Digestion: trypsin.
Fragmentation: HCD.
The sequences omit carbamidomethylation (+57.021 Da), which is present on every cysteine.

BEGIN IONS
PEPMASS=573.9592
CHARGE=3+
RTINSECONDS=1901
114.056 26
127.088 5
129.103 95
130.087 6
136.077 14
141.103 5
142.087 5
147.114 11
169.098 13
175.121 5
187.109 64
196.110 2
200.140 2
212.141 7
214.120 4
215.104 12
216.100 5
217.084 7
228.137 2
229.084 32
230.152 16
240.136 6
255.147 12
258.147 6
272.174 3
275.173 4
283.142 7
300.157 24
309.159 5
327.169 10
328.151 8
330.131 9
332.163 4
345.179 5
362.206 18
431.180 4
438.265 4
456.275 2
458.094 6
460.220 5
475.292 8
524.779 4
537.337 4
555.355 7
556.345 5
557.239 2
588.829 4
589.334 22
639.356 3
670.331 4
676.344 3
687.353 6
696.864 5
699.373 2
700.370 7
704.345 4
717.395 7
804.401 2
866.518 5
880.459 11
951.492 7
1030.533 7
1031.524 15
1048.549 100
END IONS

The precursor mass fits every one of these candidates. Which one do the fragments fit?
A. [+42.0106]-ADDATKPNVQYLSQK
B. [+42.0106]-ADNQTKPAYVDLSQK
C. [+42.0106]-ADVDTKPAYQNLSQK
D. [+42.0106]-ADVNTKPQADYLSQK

C: [+42.0106]-ADVDTKPAYQNLSQK. b and y ions that find a matching peak: 6 for A, 6 for B, 16 for C and 8 for D.

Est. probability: 99%
Explained peaks: 147.114 (y1 +K), 275.173 (y2 +Q), 362.206 (y3 +S), 475.292 (y4 +L), 589.334 (y5 +N), 717.395 (y6 +Q), 880.459 (y7 +Y), 951.492 (y8 +A), 1048.549 (y9 +P), 524.779 (y9 2+), 588.829 (y10 2+ +K), 639.356 (y11 2+ +T), 696.864 (y12 2+ +D), 114.056 (b1 +[+42.0106]-A), 229.084 (b2 +D), 328.151 (b3 +V), 129.103 (y1-H2O), 130.087 (y1-NH3), 258.147 (y2-NH3), 345.179 (y3-NH3), 700.370 (y6-NH3), 1030.533 (y9-H2O), 1031.524 (y9-NH3), 300.157 (a3), 141.103 (internal PA-CO), 169.098 (internal PA), 187.109 (internal DV-CO), 200.140 (internal NL-CO), 212.141 (internal TK-H2O), 215.104 (internal DV), 216.100 (internal SQ), 217.084 (internal DT), 228.137 (internal NL), 230.152 (internal TK), 330.131 (internal DVD), 332.163 (internal PAY), 431.180 (internal DVDT), 460.220 (internal PAYQ), 687.353 (internal PAYQNL), 136.077 (immonium Y)